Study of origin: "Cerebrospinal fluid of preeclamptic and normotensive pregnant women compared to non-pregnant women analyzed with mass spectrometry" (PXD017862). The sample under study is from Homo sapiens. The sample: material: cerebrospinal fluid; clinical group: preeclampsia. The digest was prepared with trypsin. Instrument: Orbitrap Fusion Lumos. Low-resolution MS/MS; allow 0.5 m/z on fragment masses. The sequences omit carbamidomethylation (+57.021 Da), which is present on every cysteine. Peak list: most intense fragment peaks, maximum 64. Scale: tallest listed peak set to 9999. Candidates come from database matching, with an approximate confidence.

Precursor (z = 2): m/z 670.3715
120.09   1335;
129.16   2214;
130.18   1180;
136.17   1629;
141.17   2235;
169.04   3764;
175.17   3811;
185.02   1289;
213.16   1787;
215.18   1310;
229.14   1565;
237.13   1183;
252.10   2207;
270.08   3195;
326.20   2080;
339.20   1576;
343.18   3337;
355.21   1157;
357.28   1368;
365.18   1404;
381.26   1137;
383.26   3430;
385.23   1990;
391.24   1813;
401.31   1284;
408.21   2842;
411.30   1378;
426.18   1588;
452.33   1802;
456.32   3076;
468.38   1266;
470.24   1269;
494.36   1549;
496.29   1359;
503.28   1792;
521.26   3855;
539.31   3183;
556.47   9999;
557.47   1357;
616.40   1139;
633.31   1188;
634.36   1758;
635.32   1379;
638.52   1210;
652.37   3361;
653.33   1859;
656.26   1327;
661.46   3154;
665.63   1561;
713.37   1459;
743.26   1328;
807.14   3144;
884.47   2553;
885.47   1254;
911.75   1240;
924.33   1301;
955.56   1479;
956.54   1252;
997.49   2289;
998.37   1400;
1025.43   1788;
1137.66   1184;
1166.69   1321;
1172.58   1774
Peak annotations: 175.17 is y1 +R, 343.18 is y3 +PA, 456.32 is y4 +L, 713.37 is y6 +QE, 955.56 is y8 +LE, 556.47 is y9^2 +R, 229.14 is b2 +ID, 385.23 is b3 +R, 884.47 is b7, 997.49 is b8 +L, 326.20 is y3-NH3, 357.28 is a3, 470.24 is a4, 1137.66 is a10, 661.46 is precursor-H2O^2, 885.47 is b7+i, 998.37 is b8+i
Shortlist: {"IDRLEQELPAR": "almost certain, 99%"}
Mods: none
Formula: C57H98N18O19
Precursor error: +2.2 ppm
Intensity explained: 34%
Protein match: Neuronal pentraxin receptor (NPTXR, O95502)
Location: 204-214